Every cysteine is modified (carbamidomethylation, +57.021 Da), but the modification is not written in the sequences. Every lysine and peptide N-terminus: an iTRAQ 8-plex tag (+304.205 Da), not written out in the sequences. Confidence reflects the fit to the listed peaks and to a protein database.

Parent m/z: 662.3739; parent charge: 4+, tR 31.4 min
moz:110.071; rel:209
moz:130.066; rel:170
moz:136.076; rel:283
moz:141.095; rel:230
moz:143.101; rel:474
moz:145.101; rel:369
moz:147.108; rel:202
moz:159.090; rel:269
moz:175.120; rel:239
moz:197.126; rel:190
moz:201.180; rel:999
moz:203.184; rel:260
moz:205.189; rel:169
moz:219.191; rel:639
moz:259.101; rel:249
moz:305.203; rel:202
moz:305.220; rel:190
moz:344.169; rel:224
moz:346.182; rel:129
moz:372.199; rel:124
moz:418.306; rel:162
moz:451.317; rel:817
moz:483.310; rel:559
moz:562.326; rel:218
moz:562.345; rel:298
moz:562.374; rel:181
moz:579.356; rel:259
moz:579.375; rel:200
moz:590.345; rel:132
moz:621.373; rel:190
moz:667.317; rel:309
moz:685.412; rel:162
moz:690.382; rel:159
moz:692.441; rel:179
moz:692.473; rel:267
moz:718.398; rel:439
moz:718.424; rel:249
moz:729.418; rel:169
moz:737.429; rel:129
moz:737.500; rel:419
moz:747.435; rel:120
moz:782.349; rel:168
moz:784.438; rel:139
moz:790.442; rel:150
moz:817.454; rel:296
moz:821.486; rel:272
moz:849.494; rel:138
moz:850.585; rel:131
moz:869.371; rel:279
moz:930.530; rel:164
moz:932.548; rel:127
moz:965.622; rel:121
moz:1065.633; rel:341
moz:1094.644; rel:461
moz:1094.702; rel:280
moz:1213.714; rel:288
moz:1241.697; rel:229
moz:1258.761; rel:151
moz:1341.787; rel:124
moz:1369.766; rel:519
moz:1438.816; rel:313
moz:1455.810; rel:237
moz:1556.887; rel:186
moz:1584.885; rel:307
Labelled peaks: 451.317 y1, 483.310 b3++, 562.345 y2-NH3, 579.375 y2, 621.373 b5++, 685.412 b6++, 692.473 y3, 737.500 b1, 784.438 b8-NH3++, 849.494 b9++, 850.585 b2, 932.548 y5-NH3, 965.622 b3, 1341.787 a6, 1369.766 b6, 1438.816 b7-H2O, 1556.887 a8, 1584.885 b8
Hits: {"KLDEFQSQLQELQK": "99%"}
Modified residues: only the fixed ones; Precursor error: -18.6 ppm; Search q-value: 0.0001; Order not fixed by the main ion series: E4-F5, S7-Q8, Q10-E11

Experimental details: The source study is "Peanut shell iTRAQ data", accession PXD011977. Derived from Arachis hypogaea. Conditions of this sample: run type: fraction series; material: shell; extract: high-pH reversed-phase peptide fraction; itraq channels: mixed treatment conditions. Enzyme: trypsin. For these measurements the instrument was TripleTOF 5600.